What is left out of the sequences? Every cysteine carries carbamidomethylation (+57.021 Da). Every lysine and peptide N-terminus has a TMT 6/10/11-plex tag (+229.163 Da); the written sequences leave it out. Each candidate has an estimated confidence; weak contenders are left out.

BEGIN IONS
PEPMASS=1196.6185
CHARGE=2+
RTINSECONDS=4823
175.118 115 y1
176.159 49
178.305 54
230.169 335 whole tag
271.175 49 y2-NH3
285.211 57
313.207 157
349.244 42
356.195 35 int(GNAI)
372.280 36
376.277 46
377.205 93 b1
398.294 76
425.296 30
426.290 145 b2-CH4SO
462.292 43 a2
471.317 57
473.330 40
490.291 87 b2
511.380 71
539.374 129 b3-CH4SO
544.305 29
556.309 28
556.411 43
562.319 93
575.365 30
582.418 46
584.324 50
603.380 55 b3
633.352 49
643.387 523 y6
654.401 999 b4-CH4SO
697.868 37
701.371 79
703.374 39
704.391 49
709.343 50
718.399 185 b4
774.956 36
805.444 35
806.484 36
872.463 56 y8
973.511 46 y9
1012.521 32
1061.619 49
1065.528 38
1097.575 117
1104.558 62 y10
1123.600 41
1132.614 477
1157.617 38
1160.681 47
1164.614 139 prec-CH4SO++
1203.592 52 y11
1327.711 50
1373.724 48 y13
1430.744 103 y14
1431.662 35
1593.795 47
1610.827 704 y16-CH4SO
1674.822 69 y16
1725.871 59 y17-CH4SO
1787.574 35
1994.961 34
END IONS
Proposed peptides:
  M[Oxidation]LLDPM[Oxidation]GGIVMTNDGNAILR | 0.99
Formula: C98[13C]4H175N26[15N]O32S3; Error: +2.6 ppm; Cleavages seen: 12 of 19; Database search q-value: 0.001; Neutral mass: 2391.222 Da; Stretches of unproven order: P5-M6, G8-I9, N13-D14, G15-L19

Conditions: Species in the dataset: Homo sapiens and Mus musculus. Lysis, reduction/alkylation, SP3 trypsin digestion, TMT isobaric labelling, pooling, offline high pH reversed-phase fractionation; nanoLC C18 with DDA on Orbitrap Fusion Lumos, positive mode. The sample was digested using trypsin. Fragmentation | HCD.